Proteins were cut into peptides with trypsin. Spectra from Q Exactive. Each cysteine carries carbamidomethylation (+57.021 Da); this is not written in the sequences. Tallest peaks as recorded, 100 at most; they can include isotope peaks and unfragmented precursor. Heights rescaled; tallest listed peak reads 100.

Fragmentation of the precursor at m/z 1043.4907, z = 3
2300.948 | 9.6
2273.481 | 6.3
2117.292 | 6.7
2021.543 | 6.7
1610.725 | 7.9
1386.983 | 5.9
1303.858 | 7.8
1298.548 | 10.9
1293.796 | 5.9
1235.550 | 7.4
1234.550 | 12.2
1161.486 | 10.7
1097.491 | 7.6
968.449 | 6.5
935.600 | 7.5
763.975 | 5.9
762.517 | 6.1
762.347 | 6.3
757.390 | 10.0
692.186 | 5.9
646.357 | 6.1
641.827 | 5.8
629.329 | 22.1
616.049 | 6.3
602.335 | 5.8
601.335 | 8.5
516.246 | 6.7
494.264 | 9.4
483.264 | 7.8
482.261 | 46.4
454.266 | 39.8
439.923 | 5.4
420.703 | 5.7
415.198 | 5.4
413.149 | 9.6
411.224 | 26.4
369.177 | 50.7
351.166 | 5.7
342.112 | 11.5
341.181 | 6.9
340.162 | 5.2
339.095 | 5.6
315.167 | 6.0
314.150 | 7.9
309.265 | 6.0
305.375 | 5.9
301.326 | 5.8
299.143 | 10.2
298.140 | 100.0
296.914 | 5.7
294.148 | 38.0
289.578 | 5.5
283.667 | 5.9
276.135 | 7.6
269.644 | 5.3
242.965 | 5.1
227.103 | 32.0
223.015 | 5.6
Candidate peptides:
1) APEALFQPSFLGMEAAGIHETCYNSIM(+15.99)K (90%)
Monoisotopic mass: 3127.4453 Da
Mass error: +1.6 ppm
Matched intensity: 70%
Cleavages seen: 10 of 27
Observed mass: 3127.450 Da
Residues the ladder does not order: A1-E3, P8-E14, A15-I18, E20-N24, S25-I26, M27-K28
Fragment matches:
internal-PE: 227.103
y2-H2O: 276.135
y2: 294.148
b3: 298.140
b3 M+1: 299.143
internal-NSI: 315.167
a4: 341.181
b4-H2O: 351.166
b4: 369.177
internal-PEAL: 411.224
a5: 454.266
b5: 482.261
b5 M+1: 483.264
y4: 494.264
a6: 601.335
a6 M+1: 602.335
b6: 629.329
b7: 757.390
y8-CH4SO: 968.449
y9-CH4SO: 1097.491
y9: 1161.486
y10-CH4SO: 1234.550
y10-CH4SO M+1: 1235.550
y10: 1298.548
y14: 1610.725